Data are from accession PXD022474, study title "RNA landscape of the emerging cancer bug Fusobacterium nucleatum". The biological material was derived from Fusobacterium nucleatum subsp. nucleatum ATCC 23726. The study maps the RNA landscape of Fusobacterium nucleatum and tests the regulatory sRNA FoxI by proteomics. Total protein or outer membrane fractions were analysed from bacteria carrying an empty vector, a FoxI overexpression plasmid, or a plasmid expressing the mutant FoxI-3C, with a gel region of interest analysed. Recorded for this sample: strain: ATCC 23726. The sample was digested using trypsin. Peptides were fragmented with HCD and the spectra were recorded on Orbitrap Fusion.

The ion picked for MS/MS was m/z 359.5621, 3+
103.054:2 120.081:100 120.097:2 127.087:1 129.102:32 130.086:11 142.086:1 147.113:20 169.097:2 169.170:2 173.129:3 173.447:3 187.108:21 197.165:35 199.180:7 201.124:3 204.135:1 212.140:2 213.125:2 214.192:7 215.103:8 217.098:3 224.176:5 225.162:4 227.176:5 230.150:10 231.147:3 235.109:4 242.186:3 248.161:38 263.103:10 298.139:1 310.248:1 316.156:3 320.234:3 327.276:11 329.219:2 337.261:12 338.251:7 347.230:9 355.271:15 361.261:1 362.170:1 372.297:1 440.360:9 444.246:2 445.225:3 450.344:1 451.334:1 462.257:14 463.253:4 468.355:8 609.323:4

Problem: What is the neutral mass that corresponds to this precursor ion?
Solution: From (m/z − 1.00728) × 3 we get 1075.664 Da.

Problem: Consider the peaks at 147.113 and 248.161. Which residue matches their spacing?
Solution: The residue matching the gap of 101.048 is threonine (T), residue mass 101.048.

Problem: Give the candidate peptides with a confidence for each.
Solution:
1) KILIFDVTK (secure)

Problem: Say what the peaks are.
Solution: 120.081: F immonium, 129.102: y1-H2O, 130.086: y1-NH3, 147.113: y1, 173.129: int VT-CO, 187.108: int DV-CO, 199.180: int IL-CO, 201.124: int VT, 214.192: a2, 215.103: int DV, 224.176: b2-H2O, 225.162: b2-NH3, 227.176: int IL, 230.150: y2-H2O, 235.109: int FD-CO, 242.186: b2, 248.161: y2, 263.103: int FD, 327.276: a3, 329.219: y3-H2O, 337.261: b3-H2O, 347.230: y3, 355.271: b3, 362.170: int FDV, 440.360: a4, 444.246: y4-H2O, 450.344: b4-H2O, 462.257: y4, 468.355: b4, 609.323: y5

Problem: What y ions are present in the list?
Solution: y1, y2, y3, y4 and y5.